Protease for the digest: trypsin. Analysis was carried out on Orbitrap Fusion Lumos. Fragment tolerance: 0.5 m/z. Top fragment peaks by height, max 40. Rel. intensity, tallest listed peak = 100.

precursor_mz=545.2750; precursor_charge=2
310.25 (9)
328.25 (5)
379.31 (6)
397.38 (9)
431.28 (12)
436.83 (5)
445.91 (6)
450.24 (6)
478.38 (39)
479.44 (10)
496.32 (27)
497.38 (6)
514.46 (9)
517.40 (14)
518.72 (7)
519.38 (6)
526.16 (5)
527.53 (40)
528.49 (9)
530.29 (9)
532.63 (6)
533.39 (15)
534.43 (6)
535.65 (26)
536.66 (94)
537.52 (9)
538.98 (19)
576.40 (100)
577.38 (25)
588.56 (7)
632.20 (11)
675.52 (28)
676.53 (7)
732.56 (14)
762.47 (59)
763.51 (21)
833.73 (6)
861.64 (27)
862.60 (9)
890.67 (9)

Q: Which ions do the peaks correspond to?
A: y4 = 519.38; y5 = 576.40; y6 = 675.52; y7 = 762.47; y8 = 861.64; y8(2+) = 431.28; b3 = 328.25; b5 = 514.46; b3-H2O = 310.25; b4-H2O = 397.38; b5-H2O = 496.32; precursor-H2O(2+) = 536.66; b5-H2O isotope = 497.38; y5 isotope = 577.38; y6 isotope = 676.53; y7 isotope = 763.51; y8 isotope = 862.60

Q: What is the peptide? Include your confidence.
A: EVVSVGNEEK
ID confidence: 99%

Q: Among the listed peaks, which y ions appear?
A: y4, y5, y6, y7 and y8.

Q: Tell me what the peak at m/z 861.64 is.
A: m/z 861.64 is due to y8, that is, the last 8 residues (VSVGNEEK), charge 1+.

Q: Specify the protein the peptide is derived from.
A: AB hydrolase-1 domain-containing protein (SELMODRAFT_119931, D8SLG4), residues 48 to 57; the same sequence is also encoded elsewhere (other genes: 1).